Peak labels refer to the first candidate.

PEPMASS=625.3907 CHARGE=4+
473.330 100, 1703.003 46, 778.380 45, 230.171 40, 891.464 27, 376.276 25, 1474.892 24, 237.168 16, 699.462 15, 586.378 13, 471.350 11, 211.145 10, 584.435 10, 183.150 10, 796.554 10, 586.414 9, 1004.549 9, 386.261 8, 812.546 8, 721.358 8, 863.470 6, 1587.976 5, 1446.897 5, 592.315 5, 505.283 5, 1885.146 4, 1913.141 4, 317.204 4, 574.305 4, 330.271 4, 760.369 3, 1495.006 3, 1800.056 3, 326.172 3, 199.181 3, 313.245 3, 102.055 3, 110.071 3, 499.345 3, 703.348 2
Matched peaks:
473.330 y2
1703.003 b12
778.380 b6
230.171 whole tag
891.464 b7
376.276 y1
1474.892 b10
237.168 y2^2+
699.462 internal LK(tmt)ID
586.378 internal K(tmt)ID
471.350 internal LK(tmt)
211.145 internal PL
584.435 internal LLK(tmt)
183.150 internal PL-CO
796.554 y5
586.414 y3
1004.549 b8
721.358 b5
863.470 a7
1587.976 b11
1446.897 a10
592.315 b4
505.283 b3
1885.146 a14
1913.141 b14
317.204 b1
574.305 b4-H2O
760.369 b6-H2O
1495.006 y9
1800.056 b13
326.172 internal IDP
102.055 immonium E
703.348 b5-H2O
Rank 1: (tmt)-SSTSEGLLLK(tmt)IDPLLPK(tmt) - high
Explained intensity: 94%
Cleavages seen: 14 of 16
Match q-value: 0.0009
Source protein: Large ribosomal subunit protein uL1m (MRPL1, Q9BYD6)
Precursor neutral mass: 2497.534 Da
Order not fixed by the main ion series: S2-T3, L9-K10

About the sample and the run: The sample was taken from Homo sapiens. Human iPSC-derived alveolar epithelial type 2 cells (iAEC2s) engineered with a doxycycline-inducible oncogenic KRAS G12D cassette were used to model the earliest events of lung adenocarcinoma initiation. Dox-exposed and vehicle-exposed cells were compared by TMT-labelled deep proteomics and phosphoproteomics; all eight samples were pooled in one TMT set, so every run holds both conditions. Experimental condition: strain: iPSC line with NKX2-1 GFP and SFTPC tdTomato reporters; material: iPSC-derived alveolar epithelial type 2 cells; genotype: doxycycline-inducible KRAS G12D in AAVS1; extract: whole proteome; tmt mix: doxycycline vs vehicle. Enzyme used for proteolysis: trypsin. The measurements were made on Q Exactive HF-X. Processing: isotope clusters collapsed and converted to charge 1; other peaks left as measured.